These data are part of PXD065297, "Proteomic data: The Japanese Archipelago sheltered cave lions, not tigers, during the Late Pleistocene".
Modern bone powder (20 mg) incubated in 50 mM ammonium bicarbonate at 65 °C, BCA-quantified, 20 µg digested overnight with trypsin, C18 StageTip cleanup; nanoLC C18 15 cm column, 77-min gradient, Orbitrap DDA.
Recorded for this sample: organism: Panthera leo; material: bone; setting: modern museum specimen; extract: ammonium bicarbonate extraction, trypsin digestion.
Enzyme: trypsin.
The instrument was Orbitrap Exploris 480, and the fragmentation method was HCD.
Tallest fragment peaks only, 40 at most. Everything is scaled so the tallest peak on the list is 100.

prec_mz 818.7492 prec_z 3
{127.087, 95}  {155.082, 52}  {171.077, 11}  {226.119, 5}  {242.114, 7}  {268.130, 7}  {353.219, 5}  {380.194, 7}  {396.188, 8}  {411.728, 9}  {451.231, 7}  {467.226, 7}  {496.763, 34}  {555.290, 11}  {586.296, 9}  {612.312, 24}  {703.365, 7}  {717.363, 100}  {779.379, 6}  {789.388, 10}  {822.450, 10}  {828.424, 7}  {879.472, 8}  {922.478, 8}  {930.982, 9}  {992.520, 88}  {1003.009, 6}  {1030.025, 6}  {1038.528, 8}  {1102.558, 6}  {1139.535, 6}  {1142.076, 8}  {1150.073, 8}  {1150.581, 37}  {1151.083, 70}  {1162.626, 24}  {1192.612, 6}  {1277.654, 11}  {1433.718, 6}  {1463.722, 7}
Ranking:
1) GPP[Oxidation]GAAGSPGKDGLNGLP[Oxidation]GPIGP[Oxidation]P[Oxidation]GPR (long shot, 20%)
2) GPP[Oxidation]GAAGSPGKDGLNGLP[Oxidation]GPIGPP[Oxidation]GP[Oxidation]R (long shot, 20%)
3) another sequence or form (toss-up, 60%)
The peaks do not settle the modification site.
Measured neutral mass: 2453.226 Da
Explained peaks, taking the likeliest candidate: 127.087 [a2], 155.082 [b2], 171.077 [int P[Oxidation]G], 242.114 [int P[Oxidation]GA], 268.130 [b3], 396.188 [b5], 411.728 [y8²⁺], 467.226 [b6], 496.763 [y10²⁺], 555.290 [y5], 612.312 [y6], 822.450 [y8], 879.472 [y9], 992.520 [y10], 1142.076 [y25-NH3²⁺], 1150.581 [y25²⁺], 1151.083 [y25²⁺ M+1], 1162.626 [y12]